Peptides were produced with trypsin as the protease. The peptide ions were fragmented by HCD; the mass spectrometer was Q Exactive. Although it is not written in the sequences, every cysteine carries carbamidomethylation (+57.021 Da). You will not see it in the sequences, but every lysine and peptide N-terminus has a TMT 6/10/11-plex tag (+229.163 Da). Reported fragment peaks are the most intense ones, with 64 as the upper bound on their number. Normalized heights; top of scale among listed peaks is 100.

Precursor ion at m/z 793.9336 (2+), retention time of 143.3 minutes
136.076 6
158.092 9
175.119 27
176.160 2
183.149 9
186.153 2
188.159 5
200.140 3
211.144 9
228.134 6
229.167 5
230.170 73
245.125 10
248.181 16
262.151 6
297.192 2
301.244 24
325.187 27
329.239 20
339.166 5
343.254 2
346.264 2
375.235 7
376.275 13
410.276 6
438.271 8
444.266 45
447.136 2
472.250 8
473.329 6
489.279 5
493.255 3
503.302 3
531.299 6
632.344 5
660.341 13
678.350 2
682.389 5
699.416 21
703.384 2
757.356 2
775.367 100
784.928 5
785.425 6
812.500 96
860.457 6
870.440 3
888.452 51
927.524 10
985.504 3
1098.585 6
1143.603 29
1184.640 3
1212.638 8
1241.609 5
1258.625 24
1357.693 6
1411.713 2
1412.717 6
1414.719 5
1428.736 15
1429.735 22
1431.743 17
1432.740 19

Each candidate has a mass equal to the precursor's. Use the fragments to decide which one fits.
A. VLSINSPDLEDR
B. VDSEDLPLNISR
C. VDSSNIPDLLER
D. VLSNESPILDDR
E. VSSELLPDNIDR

B

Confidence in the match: 0.98
Fragment annotation: {"175.119": "y1", "262.151": "y2", "375.235": "y3", "489.279": "y4", "699.416": "y6", "812.500": "y7", "927.524": "y8", "1143.603": "y10", "1258.625": "y11", "329.239": "b1", "444.266": "b2", "531.299": "b3", "660.341": "b4", "775.367": "b5", "888.452": "b6", "985.504": "b7", "1098.585": "b8", "1212.638": "b9", "158.092": "y1-NH3", "245.125": "y2-NH3", "472.250": "y4-NH3", "682.389": "y6-NH3", "1241.609": "y11-NH3", "757.356": "b5-H2O", "870.440": "b6-H2O", "301.244": "a1", "503.302": "a3", "632.344": "a4", "860.457": "a6", "1184.640": "a9", "784.928": "precursor-H2O++", "785.425": "precursor-NH3++", "183.149": "internal-LP-CO", "200.140": "internal-LN-CO", "211.144": "internal-LP", "228.134": "internal-LN", "325.187": "internal-PLN", "438.271": "internal-LPLN", "447.136": "internal-DSED", "230.170": "whole tag"}